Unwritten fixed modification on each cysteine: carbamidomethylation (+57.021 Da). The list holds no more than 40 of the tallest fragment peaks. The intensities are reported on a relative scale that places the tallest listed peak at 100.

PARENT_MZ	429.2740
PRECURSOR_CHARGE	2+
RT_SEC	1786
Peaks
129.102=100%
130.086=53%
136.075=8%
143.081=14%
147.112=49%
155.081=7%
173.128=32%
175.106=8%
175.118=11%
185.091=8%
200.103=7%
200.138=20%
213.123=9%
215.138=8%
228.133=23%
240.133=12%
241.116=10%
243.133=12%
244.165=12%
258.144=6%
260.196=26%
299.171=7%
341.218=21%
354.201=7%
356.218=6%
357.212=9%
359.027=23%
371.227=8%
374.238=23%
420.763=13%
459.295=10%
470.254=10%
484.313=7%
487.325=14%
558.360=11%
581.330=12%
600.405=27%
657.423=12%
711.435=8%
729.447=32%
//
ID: KELINIK - 0.50; alternatively KELLNLK - 0.50
Measured neutral mass: 856.533 Da
Peak labels (best match): 129.102 (y1-H2O+), 130.086 (y1-NH3+), 147.112 (y1+), 200.138 (internal IN-CO), 215.138 (internal EL-CO), 228.133 (internal IN), 240.133 (b2-H2O+), 241.116 (b2-NH3+), 243.133 (internal EL), 244.165 (y4++), 258.144 (b2+), 260.196 (y2+), 341.218 (internal LIN), 354.201 (b3-NH3+), 356.218 (b6++), 357.212 (y3-NH3+), 371.227 (b3+), 374.238 (y3+), 420.763 (p-NH3++), 484.313 (b4+), 487.325 (y4+), 581.330 (b5-NH3+), 600.405 (y5+), 711.435 (b6+), 729.447 (y6+)

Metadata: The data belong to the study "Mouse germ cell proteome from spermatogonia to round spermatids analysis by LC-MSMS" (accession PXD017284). The material is from Mus musculus. The sample: material: male germ cells; fraction: fraction 3. The digest was prepared with trypsin. Fragmentation by HCD; spectra measured on Q Exactive HF.